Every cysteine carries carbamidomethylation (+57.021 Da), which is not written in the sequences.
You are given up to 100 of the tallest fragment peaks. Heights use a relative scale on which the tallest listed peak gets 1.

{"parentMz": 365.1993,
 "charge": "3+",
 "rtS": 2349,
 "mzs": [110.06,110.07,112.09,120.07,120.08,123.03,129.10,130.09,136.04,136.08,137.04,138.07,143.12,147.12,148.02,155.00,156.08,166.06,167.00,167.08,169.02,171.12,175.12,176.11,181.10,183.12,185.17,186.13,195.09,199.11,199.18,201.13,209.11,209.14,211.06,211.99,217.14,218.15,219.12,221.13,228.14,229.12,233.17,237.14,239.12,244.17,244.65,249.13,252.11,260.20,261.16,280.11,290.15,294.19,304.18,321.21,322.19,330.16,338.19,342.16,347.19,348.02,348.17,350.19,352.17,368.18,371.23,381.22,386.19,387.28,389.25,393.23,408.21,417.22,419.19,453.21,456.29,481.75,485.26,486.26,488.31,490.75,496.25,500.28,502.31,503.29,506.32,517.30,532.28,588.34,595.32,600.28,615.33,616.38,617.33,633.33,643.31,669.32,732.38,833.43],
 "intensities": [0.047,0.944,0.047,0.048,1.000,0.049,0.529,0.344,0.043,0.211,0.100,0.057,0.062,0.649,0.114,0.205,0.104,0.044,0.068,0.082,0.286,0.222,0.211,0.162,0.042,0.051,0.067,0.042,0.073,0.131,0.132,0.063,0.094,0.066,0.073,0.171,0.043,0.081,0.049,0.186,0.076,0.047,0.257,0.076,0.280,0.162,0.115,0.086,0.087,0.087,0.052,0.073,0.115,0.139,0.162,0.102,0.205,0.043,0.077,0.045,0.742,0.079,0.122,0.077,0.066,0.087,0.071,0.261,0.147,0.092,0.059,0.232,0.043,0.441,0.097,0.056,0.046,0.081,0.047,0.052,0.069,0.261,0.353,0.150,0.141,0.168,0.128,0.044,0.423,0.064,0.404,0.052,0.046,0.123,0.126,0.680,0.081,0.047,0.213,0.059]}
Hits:
  LFTHVN(+0.98)SFK - very high, 99%
Monoisotopic mass: 1092.5604 Da
Precursor error: +14.3 ppm
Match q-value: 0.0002
Source protein: ABC transporter permease (BTBSAS_50134, A0A1D2LMK8)
Position in protein: 207-215
Organism: Brochothrix thermosphacta
Order not fixed by the main ion series: none
Ions assigned:
- 147.12: y1
- 294.19: y2
- 381.22: y3
- 496.25: y4
- 595.32: y5
- 732.38: y6
- 833.43: y7
- 417.22: y7++
- 490.75: y8++
- 261.16: b2
- 129.10: y1-H2O
- 130.09: y1-NH3
- 408.21: y7-H2O++
- 481.75: y8-H2O++
- 233.17: a2
- 338.19: int(THV)
- 352.17: int(HVN(+0.98))
- 368.18: int(FTH-H2O)
- 386.19: int(FTH)
- 453.21: int(THVN(+0.98))
- 485.26: int(FTHV)
- 110.07: Imm-H
- 120.08: Imm-F

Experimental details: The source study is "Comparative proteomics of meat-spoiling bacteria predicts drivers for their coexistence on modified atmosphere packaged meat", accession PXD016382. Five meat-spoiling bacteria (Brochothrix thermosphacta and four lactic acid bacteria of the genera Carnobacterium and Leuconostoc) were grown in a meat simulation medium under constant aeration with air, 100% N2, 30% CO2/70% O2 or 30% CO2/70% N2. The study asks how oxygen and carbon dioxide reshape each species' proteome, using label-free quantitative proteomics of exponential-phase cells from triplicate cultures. Enzyme used for proteolysis: trypsin. The instrument was Q Exactive HF-X, and the fragmentation method was HCD.